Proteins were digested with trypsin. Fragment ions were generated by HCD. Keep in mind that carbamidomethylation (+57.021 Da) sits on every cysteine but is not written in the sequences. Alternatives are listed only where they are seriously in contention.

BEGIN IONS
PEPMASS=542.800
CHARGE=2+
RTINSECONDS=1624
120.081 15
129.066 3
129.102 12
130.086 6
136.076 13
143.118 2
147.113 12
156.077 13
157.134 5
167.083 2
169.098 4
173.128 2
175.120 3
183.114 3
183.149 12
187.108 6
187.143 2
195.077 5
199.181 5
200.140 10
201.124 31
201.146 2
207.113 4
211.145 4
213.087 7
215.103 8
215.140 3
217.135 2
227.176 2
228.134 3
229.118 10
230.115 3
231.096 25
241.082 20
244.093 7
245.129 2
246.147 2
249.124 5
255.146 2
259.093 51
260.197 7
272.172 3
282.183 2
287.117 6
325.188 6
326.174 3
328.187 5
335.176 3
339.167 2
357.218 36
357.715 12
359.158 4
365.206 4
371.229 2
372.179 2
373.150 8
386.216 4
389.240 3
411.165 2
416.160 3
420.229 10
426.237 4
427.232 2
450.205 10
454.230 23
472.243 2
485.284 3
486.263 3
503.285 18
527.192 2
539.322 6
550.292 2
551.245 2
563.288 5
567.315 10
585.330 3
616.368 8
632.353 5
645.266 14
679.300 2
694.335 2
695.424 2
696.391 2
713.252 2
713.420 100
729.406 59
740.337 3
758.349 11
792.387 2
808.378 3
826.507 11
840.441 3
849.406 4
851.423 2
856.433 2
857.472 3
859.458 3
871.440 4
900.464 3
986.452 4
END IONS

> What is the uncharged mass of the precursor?
The value is 1083.585 Da, the product of (m/z − 1.00728) and 2.

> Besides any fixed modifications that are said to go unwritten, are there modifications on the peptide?
No reportable modification.

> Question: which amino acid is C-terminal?
K = lysine.

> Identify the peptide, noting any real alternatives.
EEIPINELK
Certainty: 0.99

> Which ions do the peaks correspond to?
y1 147.113, y2 260.197, y3 389.240, y4 503.285, y5 616.368, y6 713.420, y6^2+ 357.218, y7 826.507, b2 259.093, b3 372.179, y1-H2O 129.102, y1-NH3 130.086, y3-H2O 371.229, y6-NH3 696.391, b2-H2O 241.082, b7-NH3 808.378, a2 231.096, int(PIN) 325.188, int(PINE) 454.230, int(PINEL) 567.315

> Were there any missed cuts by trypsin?
No, none.

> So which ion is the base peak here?
Peak at m/z 713.420, assigned y6: the last 6 residues (PINELK), charge 1+.

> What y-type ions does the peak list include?
y1, y2, y3, y4, y5, y6 and y7.

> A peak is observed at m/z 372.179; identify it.
You are looking at b3 at m/z 372.179, which corresponds to the first 3 residues (EEI), charge 1+.